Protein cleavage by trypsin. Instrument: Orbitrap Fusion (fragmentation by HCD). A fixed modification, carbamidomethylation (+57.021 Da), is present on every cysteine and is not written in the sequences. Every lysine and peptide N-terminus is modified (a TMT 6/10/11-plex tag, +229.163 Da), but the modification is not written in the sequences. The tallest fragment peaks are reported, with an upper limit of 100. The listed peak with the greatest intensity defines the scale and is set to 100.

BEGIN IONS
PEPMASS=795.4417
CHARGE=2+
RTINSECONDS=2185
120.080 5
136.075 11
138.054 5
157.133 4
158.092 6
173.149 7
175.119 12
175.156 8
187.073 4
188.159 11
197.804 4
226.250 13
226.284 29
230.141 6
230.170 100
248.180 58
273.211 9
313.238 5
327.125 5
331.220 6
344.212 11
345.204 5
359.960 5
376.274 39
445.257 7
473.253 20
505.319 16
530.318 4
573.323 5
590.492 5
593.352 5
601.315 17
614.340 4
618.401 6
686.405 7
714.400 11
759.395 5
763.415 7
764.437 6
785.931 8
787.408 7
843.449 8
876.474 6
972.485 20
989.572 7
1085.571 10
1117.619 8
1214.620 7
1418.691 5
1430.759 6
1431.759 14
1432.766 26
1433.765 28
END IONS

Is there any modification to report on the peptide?
None.

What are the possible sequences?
{"NEQLEEIEK": 0.99}

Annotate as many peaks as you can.
230.170: tag ion, 376.274: y1, 972.485: b6, 473.253: b2, 601.315: b3, 505.319: y2, 344.212: b1, 714.400: b4, 1085.571: b7, 843.449: b5, 1117.619: y7, 445.257: a2, 1214.620: b8, 989.572: y6, 686.405: a4, 876.474: y5, 618.401: y3, 573.323: a3

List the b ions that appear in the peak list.
b1, b2, b3, b4, b5, b6, b7 and b8.

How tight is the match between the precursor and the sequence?
We calculate m/z 795.4430, so the error is -1.6 ppm.

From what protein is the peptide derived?
Nesprin-2 (SYNE2, Q8WXH0), residues 2452 to 2460.